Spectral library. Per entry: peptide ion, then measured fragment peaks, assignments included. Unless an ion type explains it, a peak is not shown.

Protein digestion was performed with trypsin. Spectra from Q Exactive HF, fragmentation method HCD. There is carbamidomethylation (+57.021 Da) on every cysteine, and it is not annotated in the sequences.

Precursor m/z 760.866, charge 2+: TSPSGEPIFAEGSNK
129.102: 141 y1-H2O
157.098: 145 int(SP-CO)
161.092: 179 a2
185.092: 256 int(SP)
371.155: 610 int(PSGE)
405.209: 217 y4
534.251: 118 y5
605.285: 132 y6
666.825: 370 y13++
752.353: 220 y7
962.493: 999 y9
1148.556: 236 y11
1235.595: 270 y12
Match probability: 99%

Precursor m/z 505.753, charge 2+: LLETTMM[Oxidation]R
102.055: 32 immonium E
158.092: 23 y1-NH3
175.119: 112 y1
185.091: 23 int(TT-H2O)
199.180: 999 a2
203.103: 18 int(TT)
215.138: 86 int(LE-CO)
227.175: 264 b2
243.133: 73 int(LE)
305.128: 20 y2-NH3
322.154: 36 y2
356.214: 14 b3
389.195: 44 y3-CH4SO
440.207: 23 y7-H2O++
453.193: 65 y3
490.242: 98 y4-CH4SO
554.241: 83 y4
591.290: 287 y5-CH4SO
655.288: 303 y5
720.333: 838 y6-CH4SO
766.319: 88 y6-H2O
784.331: 488 y6
833.417: 183 y7-CH4SO
897.415: 129 y7
Match probability: 90%
Other contenders: LLETTM[Oxidation]MR (10%)

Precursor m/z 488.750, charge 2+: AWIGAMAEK
104.053: 71 immonium M
129.102: 191 y1-H2O
130.087: 83 y1-NH3
147.113: 182 y1
159.092: 117 immonium W
230.129: 666 a2
242.150: 107 int(IGA)
258.124: 999 b2
258.145: 103 y2-H2O
260.107: 69 int(GAM)
276.156: 148 y2
331.144: 131 int(GAMA)
347.192: 210 y3
478.232: 116 y4
549.271: 84 y5
606.292: 827 y6
719.376: 888 y7
Match probability: 99%

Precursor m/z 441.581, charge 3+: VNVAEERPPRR
157.108: 149 y1-H2O
158.092: 78 y1-NH3
175.119: 984 y1
186.124: 315 a2
197.092: 223 b2-NH3
214.118: 857 b2
285.154: 107 int(NVA)
341.218: 194 y5++
396.734: 85 y6-H2O++
405.738: 217 y6++
435.906: 221 precursor-NH3+++
461.254: 149 y7-H2O++
470.259: 180 y7++
496.772: 166 y8-H2O++
497.266: 257 y8-NH3++
505.778: 788 y8++
546.310: 82 y9-H2O++
546.802: 220 y9-NH3++
555.312: 701 y9++
603.329: 157 y10-H2O++
603.822: 564 y10-NH3++
612.333: 999 y10++
Match probability: 99%